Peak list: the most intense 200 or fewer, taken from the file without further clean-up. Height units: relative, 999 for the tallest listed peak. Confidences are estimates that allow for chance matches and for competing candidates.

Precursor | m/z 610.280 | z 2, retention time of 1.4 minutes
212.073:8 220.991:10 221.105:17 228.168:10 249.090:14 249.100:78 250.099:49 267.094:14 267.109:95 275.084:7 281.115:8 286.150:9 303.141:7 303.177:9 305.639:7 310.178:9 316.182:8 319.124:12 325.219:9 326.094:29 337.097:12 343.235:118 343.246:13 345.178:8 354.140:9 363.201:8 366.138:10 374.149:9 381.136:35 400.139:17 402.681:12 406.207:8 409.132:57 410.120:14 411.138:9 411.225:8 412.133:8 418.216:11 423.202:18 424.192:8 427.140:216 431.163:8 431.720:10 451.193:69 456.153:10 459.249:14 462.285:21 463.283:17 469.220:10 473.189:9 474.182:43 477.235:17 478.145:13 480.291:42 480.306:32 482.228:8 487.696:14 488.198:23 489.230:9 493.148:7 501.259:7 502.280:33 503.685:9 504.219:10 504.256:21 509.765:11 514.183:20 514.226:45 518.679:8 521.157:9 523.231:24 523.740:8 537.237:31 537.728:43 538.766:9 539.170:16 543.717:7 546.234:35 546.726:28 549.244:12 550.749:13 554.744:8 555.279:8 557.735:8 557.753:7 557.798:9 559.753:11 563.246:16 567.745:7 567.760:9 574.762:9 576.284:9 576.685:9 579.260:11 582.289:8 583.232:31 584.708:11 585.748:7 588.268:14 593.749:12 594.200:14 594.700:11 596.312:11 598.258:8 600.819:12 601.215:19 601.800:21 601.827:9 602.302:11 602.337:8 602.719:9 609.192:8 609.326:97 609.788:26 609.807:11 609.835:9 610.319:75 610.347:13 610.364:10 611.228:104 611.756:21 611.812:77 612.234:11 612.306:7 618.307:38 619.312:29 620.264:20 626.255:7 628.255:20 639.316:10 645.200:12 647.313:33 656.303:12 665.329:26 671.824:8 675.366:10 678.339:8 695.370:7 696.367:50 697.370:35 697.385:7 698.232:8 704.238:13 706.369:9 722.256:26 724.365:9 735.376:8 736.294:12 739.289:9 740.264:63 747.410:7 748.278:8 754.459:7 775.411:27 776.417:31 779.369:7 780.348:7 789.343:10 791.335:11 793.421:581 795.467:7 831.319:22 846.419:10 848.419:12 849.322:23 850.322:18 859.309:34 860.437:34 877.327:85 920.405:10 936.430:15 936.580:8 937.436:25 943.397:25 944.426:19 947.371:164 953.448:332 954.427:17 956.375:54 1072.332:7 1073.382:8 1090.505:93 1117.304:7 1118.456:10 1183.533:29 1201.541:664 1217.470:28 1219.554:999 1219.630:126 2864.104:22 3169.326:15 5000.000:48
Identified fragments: 343.235 (y3 +PVK), 480.291 (y4 +H), 696.367 (y6 +SE), 793.421 (y7 +P), 953.448 (y8 +C(cam)), 477.235 (y8^2+), 1090.505 (y9 +H), 267.109 (b2 +EH), 427.140 (b3 +C(cam)), 740.264 (b6 +PSE), 877.327 (b7 +H), 487.696 (b8^2+ +P), 537.237 (b9^2+ +V), 462.285 (y4-H2O), 775.411 (y7-H2O), 936.430 (y8-NH3), 249.100 (b2-H2O), 409.132 (b3-H2O), 722.256 (b6-H2O), 859.309 (b7-H2O), 956.375 (b8-H2O), 1219.554 (prec), 354.140 (int SEH), 451.193 (int PSEH), 647.313 (int PSEHPV), 697.370 (y6 M+1)
Candidate: EHC(cam)PSEHPVK (very high, 99%)
Modifications: carbamidomethylation on C3
Formula: C51H78N16O17S
Bond coverage: 8 of 9
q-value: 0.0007
Precursor neutral mass: 1218.545 Da
Residues whose order the peaks leave open: S5-E6

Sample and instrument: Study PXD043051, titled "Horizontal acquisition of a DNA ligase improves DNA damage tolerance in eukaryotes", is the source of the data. Taxon: Adineta vaga. The sample: material: whole animal soluble protein extract. Enzymatic digestion was performed using trypsin. The instrument was timsTOF Pro.